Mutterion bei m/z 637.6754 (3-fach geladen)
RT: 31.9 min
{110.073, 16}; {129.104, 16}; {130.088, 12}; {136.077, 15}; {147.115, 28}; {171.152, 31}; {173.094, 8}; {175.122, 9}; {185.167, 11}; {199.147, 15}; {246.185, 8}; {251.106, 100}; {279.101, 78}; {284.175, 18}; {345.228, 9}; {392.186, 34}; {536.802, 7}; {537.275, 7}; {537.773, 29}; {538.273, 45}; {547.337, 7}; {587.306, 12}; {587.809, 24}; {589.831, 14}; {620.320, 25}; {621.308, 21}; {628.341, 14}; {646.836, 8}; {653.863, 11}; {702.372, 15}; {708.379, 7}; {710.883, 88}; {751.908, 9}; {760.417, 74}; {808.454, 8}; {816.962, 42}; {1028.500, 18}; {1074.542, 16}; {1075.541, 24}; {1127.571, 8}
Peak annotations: y1 at 147.12; y2 at 284.18; y10²⁺ at 589.83; y11²⁺ at 653.86; y12²⁺ at 710.88; y13²⁺ at 760.42; y14²⁺ at 816.96; b2 at 279.10; b3 at 392.19; y1-H2O at 129.10; y1-NH3 at 130.09; y12-NH3²⁺ at 702.37; y13-NH3²⁺ at 751.91; y14-NH3²⁺ at 808.45; a2 at 251.11; immonium H at 110.07; immonium Y at 136.08
Proposed peptide: DYLVNQGQTRPNQLHK
How sure: 90%
Chemical formula: C82H131N27O26 | Error: +14.9 ppm | Intensity explained: 61% | Bonds covered: 7 of 15 | From protein: Mini-ribonuclease 3 (mrnC, A0A2R7ZQV2) | Neutral mass: 1910.004 Da | Order taken from the database: D1-Y2, G7-L14

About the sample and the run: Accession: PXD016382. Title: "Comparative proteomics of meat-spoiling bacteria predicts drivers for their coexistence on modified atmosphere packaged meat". Recorded for this sample: material: bacterial cells; medium: meat simulation medium; time: exponential growth phase. Proteins were cut into peptides with trypsin. Acquired on Q Exactive HF-X with HCD.